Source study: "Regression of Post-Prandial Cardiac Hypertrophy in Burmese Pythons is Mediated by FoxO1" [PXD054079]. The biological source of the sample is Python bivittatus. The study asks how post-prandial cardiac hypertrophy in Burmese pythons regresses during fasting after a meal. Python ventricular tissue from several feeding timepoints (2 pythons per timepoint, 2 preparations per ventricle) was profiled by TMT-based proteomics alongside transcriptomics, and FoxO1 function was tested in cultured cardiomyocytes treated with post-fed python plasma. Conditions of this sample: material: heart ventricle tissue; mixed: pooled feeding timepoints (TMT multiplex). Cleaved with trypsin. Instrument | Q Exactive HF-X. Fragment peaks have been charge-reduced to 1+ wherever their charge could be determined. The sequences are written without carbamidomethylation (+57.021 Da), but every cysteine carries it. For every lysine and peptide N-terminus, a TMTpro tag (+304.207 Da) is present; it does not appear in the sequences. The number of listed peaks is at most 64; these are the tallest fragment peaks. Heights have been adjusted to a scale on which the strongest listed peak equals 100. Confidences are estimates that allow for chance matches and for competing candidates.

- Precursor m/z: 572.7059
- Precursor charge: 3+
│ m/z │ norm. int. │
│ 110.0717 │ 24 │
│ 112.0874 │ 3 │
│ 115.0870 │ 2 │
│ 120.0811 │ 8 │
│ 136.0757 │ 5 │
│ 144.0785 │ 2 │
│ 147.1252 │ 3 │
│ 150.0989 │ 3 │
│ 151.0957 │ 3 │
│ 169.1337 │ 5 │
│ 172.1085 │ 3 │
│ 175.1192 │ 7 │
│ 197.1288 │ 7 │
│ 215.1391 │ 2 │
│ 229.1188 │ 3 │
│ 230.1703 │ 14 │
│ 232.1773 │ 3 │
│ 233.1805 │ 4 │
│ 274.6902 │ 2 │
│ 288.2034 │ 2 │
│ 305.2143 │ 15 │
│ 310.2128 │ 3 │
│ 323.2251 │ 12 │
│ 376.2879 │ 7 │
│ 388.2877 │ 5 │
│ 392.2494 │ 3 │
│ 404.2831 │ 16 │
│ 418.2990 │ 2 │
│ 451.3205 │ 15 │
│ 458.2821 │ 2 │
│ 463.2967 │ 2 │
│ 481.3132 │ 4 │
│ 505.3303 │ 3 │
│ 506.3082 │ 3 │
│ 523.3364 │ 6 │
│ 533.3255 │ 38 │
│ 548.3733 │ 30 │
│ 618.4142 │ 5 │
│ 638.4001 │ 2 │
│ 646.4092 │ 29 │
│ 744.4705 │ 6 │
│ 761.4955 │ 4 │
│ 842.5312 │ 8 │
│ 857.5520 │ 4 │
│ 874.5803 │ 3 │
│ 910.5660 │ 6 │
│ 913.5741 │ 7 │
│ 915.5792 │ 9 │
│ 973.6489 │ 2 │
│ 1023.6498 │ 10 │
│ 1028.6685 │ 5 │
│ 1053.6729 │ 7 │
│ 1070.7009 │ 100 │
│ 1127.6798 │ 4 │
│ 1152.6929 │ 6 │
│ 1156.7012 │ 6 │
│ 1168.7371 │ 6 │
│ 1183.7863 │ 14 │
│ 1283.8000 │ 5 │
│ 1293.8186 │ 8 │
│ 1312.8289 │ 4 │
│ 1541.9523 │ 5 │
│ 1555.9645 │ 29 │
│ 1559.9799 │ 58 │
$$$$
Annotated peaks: 451.32 = y1 +K, 548.37 = y2 +P, 274.69 = y2++, 761.50 = y4 +GR, 874.58 = y5 +L, 973.65 = y6 +V, 1070.70 = y7 +P, 1183.79 = y8 +I, 1312.83 = y9 +E, 404.28 = b1 +V, 533.33 = b2 +E, 646.41 = b3 +I, 842.53 = b5 +PV, 1168.74 = b8 +LGR, 744.47 = y4-NH3, 857.55 = y5-NH3, 1053.67 = y7-NH3, 376.29 = a1, 505.33 = a2, 618.41 = a3, 169.13 = int PV-CO, 197.13 = int PV, 310.21 = int IPV, 523.34 = int PVLGR, 112.09 = imm R-NH3, 305.21 = tag ion
Candidate: VEIPVLGRPK (confidence 99%)
Modifications: only the fixed ones | Elemental formula: C67[13C]14H140N16[15N]4O19 | Error: +0.2 ppm | Cleavages seen: 8 of 9 | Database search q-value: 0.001 | Protein: Titin (TTN, A0A9F5I8Y1) | Position in protein: 20379-20388 | Order not fixed by the main ion series: G7-R8